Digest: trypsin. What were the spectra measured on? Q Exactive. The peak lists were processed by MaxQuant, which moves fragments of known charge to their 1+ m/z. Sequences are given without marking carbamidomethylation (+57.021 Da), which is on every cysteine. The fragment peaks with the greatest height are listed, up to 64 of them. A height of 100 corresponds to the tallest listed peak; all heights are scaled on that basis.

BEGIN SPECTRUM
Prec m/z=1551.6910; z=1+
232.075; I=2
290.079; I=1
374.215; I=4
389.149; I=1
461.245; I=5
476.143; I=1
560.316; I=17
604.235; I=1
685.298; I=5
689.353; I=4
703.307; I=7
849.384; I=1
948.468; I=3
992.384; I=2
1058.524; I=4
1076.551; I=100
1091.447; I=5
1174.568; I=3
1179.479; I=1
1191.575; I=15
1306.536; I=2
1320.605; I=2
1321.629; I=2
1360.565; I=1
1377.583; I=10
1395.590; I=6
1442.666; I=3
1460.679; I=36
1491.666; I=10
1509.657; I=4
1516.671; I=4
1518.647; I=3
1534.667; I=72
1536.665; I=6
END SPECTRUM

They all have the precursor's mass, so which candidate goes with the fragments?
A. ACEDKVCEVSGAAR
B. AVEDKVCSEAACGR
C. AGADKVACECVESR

A, sequence ACEDKVCEVSGAAR.

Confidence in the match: very strong, 99%
Fragment annotation: 1076.55 is y10 | 1534.67 is parent-17 | 560.32 is y6 | 1191.58 is y11 | 1377.58 is b13 | 703.31 is b6 | 1091.45 is b9 | 461.25 is y5 | 689.35 is y7 | 1058.52 is y10-18 | 374.22 is y4 | 1174.57 is y11-17 | 948.47 is y9 | 992.38 is b8 | 1306.54 is b12 | 1320.61 is y12 | 232.08 is b2 | 849.38 is y8 | 389.15 is internal VCE | 476.14 is b4 | 1360.57 is b13-17 | 290.08 is internal CE | 604.24 is b5